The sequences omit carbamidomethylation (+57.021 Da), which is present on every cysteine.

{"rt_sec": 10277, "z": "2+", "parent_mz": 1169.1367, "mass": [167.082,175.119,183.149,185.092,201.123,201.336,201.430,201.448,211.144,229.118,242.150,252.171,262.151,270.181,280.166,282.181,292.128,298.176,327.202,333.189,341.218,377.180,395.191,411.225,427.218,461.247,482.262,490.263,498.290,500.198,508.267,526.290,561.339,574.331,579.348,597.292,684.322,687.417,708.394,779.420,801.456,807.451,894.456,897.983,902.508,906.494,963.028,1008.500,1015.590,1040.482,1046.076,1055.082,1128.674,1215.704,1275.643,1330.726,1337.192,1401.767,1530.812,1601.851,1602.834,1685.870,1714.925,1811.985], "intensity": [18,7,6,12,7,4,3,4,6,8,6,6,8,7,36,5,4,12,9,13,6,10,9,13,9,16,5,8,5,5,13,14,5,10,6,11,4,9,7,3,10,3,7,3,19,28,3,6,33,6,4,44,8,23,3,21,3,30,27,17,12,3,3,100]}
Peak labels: y1 (175.119) | y2 (262.151) | y3 (333.189) | y4 (461.247) | y5 (574.331) | y6 (687.417) | y7 (801.456) | y8 (902.508) | y9 (1015.590) | y10 (1128.674) | y11 (1215.704) | y12 (1330.726) | y13 (1401.767) | y14 (1530.812) | y15 (1601.851) | y16 (1714.925) | y17 (1811.985) | y17 2+ (906.494) | y20 2+ (1055.082) | b2 (229.118) | b5 (526.290) | y17-NH3 2+ (897.983) | y20-H2O 2+ (1046.076) | b4-H2O (395.191) | a2 (201.123) | a3 (298.176) | a5 (498.290) | PS-H2O internal (167.082) | LP-CO internal (183.149) | PS internal (185.092) | LP internal (211.144) | LQ internal (242.150) | PLA internal (282.181) | NLL internal (341.218) | PLAE internal (411.225) | PLAEA internal (482.262) | PSLPLA internal (579.348) | PLAEAD internal (597.292)
Candidate: EVPSLPLAEADSILTNLLQASR - secure
Calculated mass: 2336.2587 Da
Mass error: +0.0 ppm
Intensity explained: 76%
Bonds covered: 18 of 21
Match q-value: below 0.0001
Protein's organism: Nematostella vectensis
Order not shown by the fragments: E1-V2, P3-L5

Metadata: The sample under study is from Nematostella vectensis. Peptides were generated by digestion with trypsin. Fragmentation: HCD; instrument: Q Exactive.